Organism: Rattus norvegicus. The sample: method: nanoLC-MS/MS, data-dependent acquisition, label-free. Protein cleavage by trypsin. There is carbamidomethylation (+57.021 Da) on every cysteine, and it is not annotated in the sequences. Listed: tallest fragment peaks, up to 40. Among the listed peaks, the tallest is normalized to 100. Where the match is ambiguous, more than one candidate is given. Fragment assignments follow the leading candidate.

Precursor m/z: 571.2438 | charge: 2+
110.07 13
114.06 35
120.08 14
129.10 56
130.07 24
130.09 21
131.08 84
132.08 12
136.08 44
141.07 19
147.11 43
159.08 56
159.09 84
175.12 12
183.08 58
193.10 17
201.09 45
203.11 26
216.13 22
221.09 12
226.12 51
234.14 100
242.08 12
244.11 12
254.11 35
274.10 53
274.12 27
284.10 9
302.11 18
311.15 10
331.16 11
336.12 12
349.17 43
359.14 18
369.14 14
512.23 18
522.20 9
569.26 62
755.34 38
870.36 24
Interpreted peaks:
- 114.06: b1
- 129.10: y1-H2O
- 130.09: y1-NH3
- 131.08: internal SA-CO
- 136.08: Imm-Y
- 141.07: internal SA-H2O
- 147.11: y1
- 159.08: internal SA
- 159.09: Imm-W
- 183.08: b2-H2O
- 193.10: internal GY-CO
- 201.09: b2
- 216.13: y2-H2O
- 221.09: internal GY
- 234.14: y2
- 244.11: internal WG
- 254.11: b3-H2O
- 274.10: internal SAD
- 274.12: internal DW-CO
- 302.11: internal DW
- 331.16: y3-H2O
- 336.12: internal GYD
- 349.17: y3
- 359.14: internal DWG
- 369.14: b4-H2O
- 512.23: y4
- 522.20: internal DWGY
- 569.26: y5
- 755.34: y6
- 870.36: y7
Rank 1: (+42.01)-ASADWGYDSK
Reliability: firm
Modifications: acetylation on the N-terminus
Chemical formula: C50H68N12O19
Mass error: +0.6 ppm
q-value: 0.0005
Protein: Carbonic anhydrase 1 (Ca1, B0BNN3)
Observed mass: 1140.473 Da
Residues whose order the peaks leave open: none